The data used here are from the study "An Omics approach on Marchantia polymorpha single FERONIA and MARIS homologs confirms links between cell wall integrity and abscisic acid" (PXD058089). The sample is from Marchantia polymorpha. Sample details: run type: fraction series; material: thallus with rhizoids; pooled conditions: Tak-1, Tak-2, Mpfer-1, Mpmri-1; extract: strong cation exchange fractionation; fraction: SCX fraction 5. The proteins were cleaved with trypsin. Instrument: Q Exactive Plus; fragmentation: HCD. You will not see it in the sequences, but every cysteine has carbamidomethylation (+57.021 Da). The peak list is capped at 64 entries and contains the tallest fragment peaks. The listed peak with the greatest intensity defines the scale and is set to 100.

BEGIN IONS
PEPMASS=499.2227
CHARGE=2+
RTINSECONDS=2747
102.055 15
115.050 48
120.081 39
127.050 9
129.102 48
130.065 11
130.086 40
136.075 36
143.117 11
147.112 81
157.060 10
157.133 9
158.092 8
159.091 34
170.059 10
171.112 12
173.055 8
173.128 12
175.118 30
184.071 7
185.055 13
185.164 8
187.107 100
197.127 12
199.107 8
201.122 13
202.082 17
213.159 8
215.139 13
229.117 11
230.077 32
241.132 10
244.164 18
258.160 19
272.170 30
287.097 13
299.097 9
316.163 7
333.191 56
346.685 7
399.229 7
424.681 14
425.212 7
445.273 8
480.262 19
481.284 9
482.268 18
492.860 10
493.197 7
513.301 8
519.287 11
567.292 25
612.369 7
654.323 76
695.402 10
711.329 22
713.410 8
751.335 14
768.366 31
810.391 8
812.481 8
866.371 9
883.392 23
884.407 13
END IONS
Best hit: GGN[Deamidated]NSSFWK (99%)
Monoisotopic mass: 996.4301 Da | Precursor mass error: +0.7 ppm | Share of listed intensity explained: 49%
Peak annotations:
mz,ion
115.050,b2
120.081,imm. F
129.102,y1-H2O
130.086,y1-NH3
147.112,y1
159.091,imm. W
173.055,internal GN[Deamidated]
202.082,a3
230.077,b3
287.097,internal GN[Deamidated]N
316.163,y2-NH3
333.191,y2
480.262,y3
567.292,y4
654.323,y5
751.335,y6-NH3
768.366,y6
866.371,y7-NH3
883.392,y7